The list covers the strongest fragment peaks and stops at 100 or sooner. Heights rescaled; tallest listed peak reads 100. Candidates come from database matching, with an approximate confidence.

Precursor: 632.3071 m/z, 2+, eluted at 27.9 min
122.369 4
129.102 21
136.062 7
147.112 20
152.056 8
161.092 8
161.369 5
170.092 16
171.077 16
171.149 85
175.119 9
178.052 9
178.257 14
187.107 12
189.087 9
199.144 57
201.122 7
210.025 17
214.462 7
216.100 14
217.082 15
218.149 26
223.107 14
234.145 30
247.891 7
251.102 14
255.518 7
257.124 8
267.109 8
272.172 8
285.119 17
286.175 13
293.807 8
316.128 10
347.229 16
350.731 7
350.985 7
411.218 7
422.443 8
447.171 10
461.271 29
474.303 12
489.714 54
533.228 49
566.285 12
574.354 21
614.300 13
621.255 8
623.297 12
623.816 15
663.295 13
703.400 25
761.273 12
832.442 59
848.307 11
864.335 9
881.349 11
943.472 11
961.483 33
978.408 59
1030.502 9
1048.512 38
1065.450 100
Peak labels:
- 832.44: y7
- 1048.51: y9
- 961.48: y8
- 234.15: y2
- 461.27: y4
- 703.40: y6
- 574.35: y5
- 129.10: y1-H2O
- 147.11: y1
- 285.12: b4-H2O
- 347.23: y3
- 216.10: b3
- 566.29: y10-H2O²⁺
- 623.30: p-H2O²⁺
- 943.47: y8-H2O
- 447.17: int TSEE
- 1030.50: y9-H2O
Possible sequences:
- GGTSEEEINLSK: confident
PTMs: none
Formula: C51H86N14O23
Calculated monoisotopic mass: 1262.5990 Da
Precursor error: +0.5 ppm
Intensity explained: 31%
Bond coverage: 9 of 11
Species: Mus musculus
Order not shown by the fragments: G1-T3

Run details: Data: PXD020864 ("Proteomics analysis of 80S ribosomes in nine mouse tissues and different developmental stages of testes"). Biological source: Mus musculus. Experimental condition: material: kidney; time: adult; extract: 80S ribosome (monosome) proteins. The proteins underwent trypsin digestion. Setup: Orbitrap Fusion Lumos, HCD.